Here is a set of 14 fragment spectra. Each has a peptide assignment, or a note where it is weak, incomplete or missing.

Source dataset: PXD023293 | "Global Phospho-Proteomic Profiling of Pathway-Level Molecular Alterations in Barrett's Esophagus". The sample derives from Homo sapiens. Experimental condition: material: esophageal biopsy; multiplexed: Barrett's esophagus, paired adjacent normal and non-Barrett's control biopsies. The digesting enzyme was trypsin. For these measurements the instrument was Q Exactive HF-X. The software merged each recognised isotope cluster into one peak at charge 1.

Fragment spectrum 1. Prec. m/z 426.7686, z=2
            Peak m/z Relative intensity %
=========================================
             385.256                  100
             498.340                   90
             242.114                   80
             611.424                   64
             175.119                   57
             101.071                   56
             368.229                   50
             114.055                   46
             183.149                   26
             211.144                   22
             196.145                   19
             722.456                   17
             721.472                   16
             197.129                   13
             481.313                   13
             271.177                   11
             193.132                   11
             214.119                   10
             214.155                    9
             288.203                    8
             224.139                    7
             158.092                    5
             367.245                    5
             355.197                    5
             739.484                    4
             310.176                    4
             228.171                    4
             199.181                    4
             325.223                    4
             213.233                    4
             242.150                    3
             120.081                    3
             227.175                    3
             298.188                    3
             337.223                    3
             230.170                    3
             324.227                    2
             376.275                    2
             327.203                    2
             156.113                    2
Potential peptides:
1. [Acetyl]-AQILPIR [strong]
Mods: acetylation on the N-terminus | Error: -0.3 ppm | From protein: Clathrin heavy chain 1 (CLTC, Q00610) | Protein positions: 2-8 | Measured neutral mass: 851.523 Da
Peak identities: 101.07 imm. Q, 114.06 b(1), 158.09 y(1)-NH3, 175.12 y(1), 183.15 int. LP-CO, 199.18 int. IL-CO, 211.14 int. LP, 214.12 a(2), 214.16 int. QI-CO, 227.18 int. IL, 242.11 b(2), 242.15 int. QI, 271.18 y(2)-NH3, 288.20 y(2), 324.23 int. ILP, 327.20 a(3), 355.20 b(3), 367.25 y(3)-H2O, 368.23 y(3)-NH3, 385.26 y(3), 481.31 y(4)-NH3, 498.34 y(4), 611.42 y(5), 722.46 y(6)-NH3, 739.48 y(6)

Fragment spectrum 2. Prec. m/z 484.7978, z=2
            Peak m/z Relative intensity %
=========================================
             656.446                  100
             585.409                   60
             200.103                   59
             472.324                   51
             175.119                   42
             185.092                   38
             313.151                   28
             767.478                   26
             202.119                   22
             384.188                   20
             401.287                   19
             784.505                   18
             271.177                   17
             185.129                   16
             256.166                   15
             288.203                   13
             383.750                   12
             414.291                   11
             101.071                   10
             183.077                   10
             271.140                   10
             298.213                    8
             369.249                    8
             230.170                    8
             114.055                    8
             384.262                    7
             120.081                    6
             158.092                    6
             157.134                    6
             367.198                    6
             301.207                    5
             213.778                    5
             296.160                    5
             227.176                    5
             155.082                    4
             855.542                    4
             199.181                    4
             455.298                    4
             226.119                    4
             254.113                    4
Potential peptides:
1. [Acetyl]-AAQALALLR [very strong]
Mods: acetylation on the N-terminus | Error: -0.4 ppm | From protein: 26S proteasome non-ATPase regulatory subunit 5 (PSMD5, Q16401) | Protein positions: 2-10 | Measured neutral mass: 967.581 Da
Peak identities: 101.07 imm. Q, 114.06 b(1), 157.13 int. AL-CO, 158.09 y(1)-NH3, 175.12 y(1), 185.09 b(2), 185.13 int. AL, 199.18 int. LL-CO, 200.10 int. AQ, 227.18 int. LL, 256.17 int. ALA, 271.14 int. AQA, 271.18 y(2)-NH3, 288.20 y(2), 298.21 int. LAL, 313.15 b(3), 369.25 int. ALAL, 384.19 b(4), 384.26 y(3)-NH3, 401.29 y(3), 455.30 y(4)-NH3, 472.32 y(4), 585.41 y(5), 656.45 y(6), 767.48 y(7)-NH3, 784.51 y(7), 855.54 y(8)

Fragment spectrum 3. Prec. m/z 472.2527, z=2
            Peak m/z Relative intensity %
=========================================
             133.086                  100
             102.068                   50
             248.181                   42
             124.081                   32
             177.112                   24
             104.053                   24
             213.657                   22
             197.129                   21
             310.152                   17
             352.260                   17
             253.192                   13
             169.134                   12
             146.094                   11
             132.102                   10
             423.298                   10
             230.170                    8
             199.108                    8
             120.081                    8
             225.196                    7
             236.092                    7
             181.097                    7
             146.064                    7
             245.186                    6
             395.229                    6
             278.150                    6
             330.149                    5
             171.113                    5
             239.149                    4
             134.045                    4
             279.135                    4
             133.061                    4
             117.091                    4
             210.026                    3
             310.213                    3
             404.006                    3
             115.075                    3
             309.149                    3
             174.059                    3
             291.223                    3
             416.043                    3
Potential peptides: unidentified
Measured neutral mass: 942.491 Da

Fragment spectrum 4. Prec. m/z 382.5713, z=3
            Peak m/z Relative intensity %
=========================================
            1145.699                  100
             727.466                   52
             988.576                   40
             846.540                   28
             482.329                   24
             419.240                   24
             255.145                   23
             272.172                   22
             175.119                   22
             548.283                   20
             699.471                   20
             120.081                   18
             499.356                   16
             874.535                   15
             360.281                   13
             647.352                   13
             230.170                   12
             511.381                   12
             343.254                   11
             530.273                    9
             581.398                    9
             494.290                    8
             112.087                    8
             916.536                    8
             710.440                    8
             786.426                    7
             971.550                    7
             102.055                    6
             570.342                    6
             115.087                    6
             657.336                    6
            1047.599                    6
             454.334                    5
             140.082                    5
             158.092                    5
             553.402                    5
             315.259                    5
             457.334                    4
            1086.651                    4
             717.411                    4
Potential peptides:
1. [TMT6plex]-LRVEFPR [strong]
Mods: a TMT 6/10/11-plex tag on the N-terminus | Error: +0.1 ppm | Measured neutral mass: 1144.692 Da
Peak identities: 102.06 imm. E, 112.09 imm. R-NH3, 120.08 imm. F, 158.09 y(1)-NH3, 175.12 y(1), 230.17 intact tag, 255.15 y(2)-NH3, 272.17 y(2), 315.26 a(1), 343.25 b(1), 419.24 y(3), 482.33 b(2)-NH3, 499.36 b(2), 530.27 y(4)-H2O, 548.28 y(4), 581.40 b(3)-NH3, 647.35 y(5), 699.47 a(4), 710.44 b(4)-NH3, 727.47 b(4), 786.43 y(6)-NH3, 846.54 a(5), 874.54 b(5), 1145.70 parent

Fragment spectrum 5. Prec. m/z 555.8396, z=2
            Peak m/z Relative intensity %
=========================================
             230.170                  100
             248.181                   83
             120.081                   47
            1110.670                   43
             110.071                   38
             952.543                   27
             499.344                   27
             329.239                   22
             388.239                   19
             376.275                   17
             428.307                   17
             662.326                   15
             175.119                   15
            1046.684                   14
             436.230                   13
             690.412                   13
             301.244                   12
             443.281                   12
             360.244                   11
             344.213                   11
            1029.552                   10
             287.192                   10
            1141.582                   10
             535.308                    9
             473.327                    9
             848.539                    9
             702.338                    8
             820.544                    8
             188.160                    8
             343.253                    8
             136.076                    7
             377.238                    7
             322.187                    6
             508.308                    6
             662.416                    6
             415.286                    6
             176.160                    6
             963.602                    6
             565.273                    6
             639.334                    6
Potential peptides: unassigned
Measured neutral mass: 1109.665 Da

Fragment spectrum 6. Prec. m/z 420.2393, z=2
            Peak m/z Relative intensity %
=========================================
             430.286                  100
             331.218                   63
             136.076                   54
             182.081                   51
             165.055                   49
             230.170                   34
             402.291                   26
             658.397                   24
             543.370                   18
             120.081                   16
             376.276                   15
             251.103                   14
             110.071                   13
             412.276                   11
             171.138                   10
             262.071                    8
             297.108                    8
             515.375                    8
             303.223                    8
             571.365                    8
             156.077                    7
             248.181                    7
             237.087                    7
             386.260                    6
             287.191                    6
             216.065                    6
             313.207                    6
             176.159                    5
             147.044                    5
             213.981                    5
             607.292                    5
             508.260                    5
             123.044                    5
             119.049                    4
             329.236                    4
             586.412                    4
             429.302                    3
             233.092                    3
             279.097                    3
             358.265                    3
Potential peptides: no peptide assigned
Measured neutral mass: 838.464 Da

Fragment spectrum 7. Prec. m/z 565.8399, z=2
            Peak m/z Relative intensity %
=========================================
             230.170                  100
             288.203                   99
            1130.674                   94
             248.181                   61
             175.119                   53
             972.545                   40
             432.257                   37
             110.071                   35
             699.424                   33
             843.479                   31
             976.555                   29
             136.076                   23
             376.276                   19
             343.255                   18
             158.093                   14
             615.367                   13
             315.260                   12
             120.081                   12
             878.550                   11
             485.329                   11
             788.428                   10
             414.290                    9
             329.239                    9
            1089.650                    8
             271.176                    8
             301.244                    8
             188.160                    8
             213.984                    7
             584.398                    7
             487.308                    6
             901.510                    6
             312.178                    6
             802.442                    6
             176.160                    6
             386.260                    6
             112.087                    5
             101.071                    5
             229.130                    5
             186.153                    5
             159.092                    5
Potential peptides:
1. [TMT6plex]-LAAVDVSAR [strong]
Mods: a TMT 6/10/11-plex tag on the N-terminus | Error: -0.5 ppm | From protein: Epiplakin (EPPK1, P58107) | Protein positions: 266-274 | Measured neutral mass: 1129.665 Da
Peak identities: 112.09 imm. R-NH3, 158.09 y(1)-NH3, 175.12 y(1), 229.13 y(2)-NH3, 230.17 intact tag, 315.26 a(1), 343.26 b(1), 414.29 b(2), 432.26 y(4), 485.33 b(3), 584.40 b(4), 699.42 b(5), 788.43 y(8), 1130.67 parent

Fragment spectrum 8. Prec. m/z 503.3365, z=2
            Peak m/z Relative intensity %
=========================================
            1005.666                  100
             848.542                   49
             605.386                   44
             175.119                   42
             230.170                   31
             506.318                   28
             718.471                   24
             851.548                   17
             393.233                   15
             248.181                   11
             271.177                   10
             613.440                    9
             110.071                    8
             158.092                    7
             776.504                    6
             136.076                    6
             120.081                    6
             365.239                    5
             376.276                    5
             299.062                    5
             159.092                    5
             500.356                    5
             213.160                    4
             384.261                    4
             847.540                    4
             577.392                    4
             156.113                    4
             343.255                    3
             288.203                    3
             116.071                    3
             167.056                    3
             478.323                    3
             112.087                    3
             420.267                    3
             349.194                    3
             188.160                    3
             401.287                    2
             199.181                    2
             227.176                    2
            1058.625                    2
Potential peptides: unidentified
Measured neutral mass: 1004.658 Da

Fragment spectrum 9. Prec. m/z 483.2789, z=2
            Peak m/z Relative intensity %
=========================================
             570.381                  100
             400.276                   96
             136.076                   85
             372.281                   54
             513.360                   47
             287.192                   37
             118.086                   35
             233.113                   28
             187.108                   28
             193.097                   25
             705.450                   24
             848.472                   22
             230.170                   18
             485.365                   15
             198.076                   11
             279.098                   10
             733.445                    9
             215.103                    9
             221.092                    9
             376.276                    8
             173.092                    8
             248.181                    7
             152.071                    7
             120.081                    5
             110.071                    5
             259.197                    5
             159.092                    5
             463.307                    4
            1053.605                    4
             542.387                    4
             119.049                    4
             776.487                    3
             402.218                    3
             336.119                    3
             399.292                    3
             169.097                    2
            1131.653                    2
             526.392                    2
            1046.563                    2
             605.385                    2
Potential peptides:
1. [TMT6plex]-GIIGYDV [moderate]
Measured neutral mass: 964.543 Da
Peak identities: 118.09 y(1), 136.08 imm. Y, 193.10 int. GY-CO, 215.10 y(2)-H2O, 221.09 int. GY, 230.17 intact tag, 233.11 y(2), 259.20 a(1), 279.10 int. YD, 287.19 b(1), 336.12 int. GYD, 372.28 a(2), 400.28 b(2), 485.37 a(3), 513.36 b(3), 542.39 a(4), 570.38 b(4), 705.45 a(5), 733.45 b(5), 848.47 b(6)

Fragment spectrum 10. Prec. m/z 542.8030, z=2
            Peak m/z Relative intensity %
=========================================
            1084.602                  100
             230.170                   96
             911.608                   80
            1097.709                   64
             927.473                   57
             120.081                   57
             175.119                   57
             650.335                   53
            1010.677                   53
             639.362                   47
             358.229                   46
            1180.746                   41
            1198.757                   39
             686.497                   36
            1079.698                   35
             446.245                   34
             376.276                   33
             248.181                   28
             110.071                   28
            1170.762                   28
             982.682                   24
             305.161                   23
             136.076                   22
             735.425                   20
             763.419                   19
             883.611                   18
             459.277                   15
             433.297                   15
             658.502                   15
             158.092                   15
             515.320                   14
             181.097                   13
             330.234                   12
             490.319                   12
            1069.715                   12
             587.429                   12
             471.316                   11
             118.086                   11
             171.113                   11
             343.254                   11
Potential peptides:
1. [TMT6plex]-TDFGIFR [weak]
Measured neutral mass: 1083.591 Da
Peak identities: 120.08 imm. F, 158.09 y(1)-NH3, 175.12 y(1), 230.17 intact tag, 305.16 y(2)-NH3, 446.25 b(2), 639.36 y(5), 650.34 b(4), 735.43 a(5), 763.42 b(5), 1084.60 parent

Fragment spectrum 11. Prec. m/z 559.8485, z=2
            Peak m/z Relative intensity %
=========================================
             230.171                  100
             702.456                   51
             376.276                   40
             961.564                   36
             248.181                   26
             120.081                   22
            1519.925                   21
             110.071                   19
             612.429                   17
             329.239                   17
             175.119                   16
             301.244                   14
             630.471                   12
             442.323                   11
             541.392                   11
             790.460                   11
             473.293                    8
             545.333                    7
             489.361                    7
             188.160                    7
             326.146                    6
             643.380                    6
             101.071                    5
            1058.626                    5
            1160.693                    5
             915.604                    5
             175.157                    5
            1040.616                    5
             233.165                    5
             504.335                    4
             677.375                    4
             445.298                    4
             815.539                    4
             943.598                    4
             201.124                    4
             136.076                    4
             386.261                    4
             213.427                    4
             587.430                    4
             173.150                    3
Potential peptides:
1. [TMT6plex]-VLVAFGQR [moderate]
Measured neutral mass: 1117.682 Da
Peak identities: 101.07 imm. Q, 120.08 imm. F, 175.12 y(1), 230.17 intact tag, 301.24 a(1), 329.24 b(1), 442.32 b(2), 541.39 b(3), 612.43 b(4), 677.38 y(6), 790.46 y(7)

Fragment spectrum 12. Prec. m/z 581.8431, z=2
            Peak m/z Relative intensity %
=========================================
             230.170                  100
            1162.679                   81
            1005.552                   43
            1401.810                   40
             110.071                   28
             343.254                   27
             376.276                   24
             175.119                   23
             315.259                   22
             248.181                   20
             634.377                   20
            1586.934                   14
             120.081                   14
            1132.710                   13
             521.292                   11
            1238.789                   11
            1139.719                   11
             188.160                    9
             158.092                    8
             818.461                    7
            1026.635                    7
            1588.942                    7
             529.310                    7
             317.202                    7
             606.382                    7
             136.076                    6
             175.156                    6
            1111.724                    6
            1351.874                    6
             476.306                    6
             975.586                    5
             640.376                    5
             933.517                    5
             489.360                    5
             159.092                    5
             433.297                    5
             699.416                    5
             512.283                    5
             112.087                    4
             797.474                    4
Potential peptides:
1. [TMT6plex]-SFGLPSIGR [strong]
Mods: a TMT 6/10/11-plex tag on the N-terminus | Error: +0.6 ppm | From protein: Propionyl-CoA carboxylase alpha chain, mitochondrial (PCCA, P05165) | Protein positions: 408-416 | Measured neutral mass: 1161.672 Da
Peak identities: 112.09 imm. R-NH3, 120.08 imm. F, 158.09 y(1)-NH3, 175.12 y(1), 230.17 intact tag, 317.20 b(1), 512.28 y(5)-NH3, 521.29 b(3), 529.31 y(5), 606.38 a(4), 634.38 b(4), 699.42 y(7), 818.46 b(6), 1162.68 parent

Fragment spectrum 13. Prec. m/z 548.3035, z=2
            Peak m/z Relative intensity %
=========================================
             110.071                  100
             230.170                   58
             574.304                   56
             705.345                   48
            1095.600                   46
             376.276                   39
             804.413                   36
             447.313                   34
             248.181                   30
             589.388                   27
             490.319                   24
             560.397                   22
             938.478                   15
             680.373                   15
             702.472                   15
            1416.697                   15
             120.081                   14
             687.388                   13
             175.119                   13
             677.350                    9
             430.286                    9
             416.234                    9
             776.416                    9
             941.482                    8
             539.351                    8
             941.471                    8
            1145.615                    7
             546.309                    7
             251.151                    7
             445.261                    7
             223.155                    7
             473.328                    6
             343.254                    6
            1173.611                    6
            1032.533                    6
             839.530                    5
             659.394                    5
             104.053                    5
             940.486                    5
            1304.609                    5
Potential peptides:
1. [TMT6plex]-ADTGLFSR [weak]
Measured neutral mass: 1094.592 Da
Peak identities: 120.08 imm. F, 175.12 y(1), 230.17 intact tag, 416.23 b(2), 546.31 a(4), 574.30 b(4), 659.39 a(5), 680.37 y(6), 687.39 b(5), 1095.60 parent

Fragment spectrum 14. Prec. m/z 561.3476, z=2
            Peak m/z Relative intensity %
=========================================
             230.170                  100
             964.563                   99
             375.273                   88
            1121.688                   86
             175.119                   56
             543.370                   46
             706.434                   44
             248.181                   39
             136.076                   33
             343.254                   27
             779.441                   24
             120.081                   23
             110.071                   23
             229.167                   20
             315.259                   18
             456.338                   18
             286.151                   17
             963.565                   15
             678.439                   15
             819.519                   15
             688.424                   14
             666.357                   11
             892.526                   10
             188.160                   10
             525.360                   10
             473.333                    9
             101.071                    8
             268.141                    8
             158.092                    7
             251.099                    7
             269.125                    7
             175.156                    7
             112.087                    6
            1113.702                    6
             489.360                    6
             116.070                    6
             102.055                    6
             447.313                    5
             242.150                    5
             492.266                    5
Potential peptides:
1. [TMT6plex]-LLSYIQR [strong]
Mods: a TMT 6/10/11-plex tag on the N-terminus | Error: -0.1 ppm | From protein: Deoxynucleoside triphosphate triphosphohydrolase SAMHD1 (SAMHD1, Q9Y3Z3) | Protein positions: 100-106 | Measured neutral mass: 1120.681 Da
Peak identities: 101.07 imm. Q, 112.09 imm. R-NH3, 136.08 imm. Y, 158.09 y(1)-NH3, 175.12 y(1), 230.17 intact tag, 286.15 y(2)-NH3, 315.26 a(1), 343.25 b(1), 456.34 b(2), 525.36 b(3)-H2O, 543.37 b(3), 666.36 y(5), 678.44 a(4), 688.42 b(4)-H2O, 706.43 b(4), 779.44 y(6), 819.52 b(5), 1121.69 parent